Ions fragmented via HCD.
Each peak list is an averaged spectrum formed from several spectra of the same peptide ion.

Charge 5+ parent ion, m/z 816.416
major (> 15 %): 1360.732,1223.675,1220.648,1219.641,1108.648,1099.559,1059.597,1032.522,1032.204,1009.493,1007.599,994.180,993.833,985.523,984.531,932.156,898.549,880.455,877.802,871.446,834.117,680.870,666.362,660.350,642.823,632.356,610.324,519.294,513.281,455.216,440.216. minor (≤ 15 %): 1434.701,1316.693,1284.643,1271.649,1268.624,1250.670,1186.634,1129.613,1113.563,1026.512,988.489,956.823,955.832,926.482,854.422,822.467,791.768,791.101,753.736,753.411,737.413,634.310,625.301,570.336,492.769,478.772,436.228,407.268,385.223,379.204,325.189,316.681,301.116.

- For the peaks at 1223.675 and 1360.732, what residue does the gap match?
  Delta = 137.057; match: histidine (H) (residue mass 137.059).

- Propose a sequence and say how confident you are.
  DLRQFPNIDNAYMELGTNRADAVLHDTPNILYFIK
Chance of being right: 0.99
Other possibilities: none

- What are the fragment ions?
  301.116 -> int. DNA, 325.189 -> int. PNI, 379.204 -> b6++, 385.223 -> b3+, 407.268 -> y3+, 436.228 -> b7++, 440.216 -> int. PNID, 492.769 -> b8++, 513.281 -> b4+, 570.336 -> y4+, 625.301 -> int. PNIDNA, 632.356 -> a5+, 634.310 -> b11-NH3++, 642.823 -> b11++, 660.350 -> b5+, 680.870 -> y11++, 737.413 -> y12++, 753.411 -> y20+++, 753.736 -> y20+++ 13C, 791.101 -> y21+++, 822.467 -> y14++, 834.117 -> y22+++, 871.446 -> b7+, 877.802 -> y23+++, 932.156 -> y24+++, 955.832 -> y25+++, 984.531 -> b8+, 1007.599 -> y8+, 1099.559 -> b9+, 1108.648 -> y9+, 1129.613 -> y20++, 1223.675 -> y10+, 1250.670 -> y22++, 1284.643 -> b11+, 1360.732 -> y11+

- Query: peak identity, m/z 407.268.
  The peak at m/z 407.268 comes from y3+, that is, the last 3 residues (FIK), charge 1+.

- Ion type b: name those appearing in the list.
  b3, b4, b5, b6, b7, b8, b9 and b11.

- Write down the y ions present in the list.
  y3, y4, y8, y9, y10, y11, y12, y14, y20, y21, y22, y23, y24 and y25.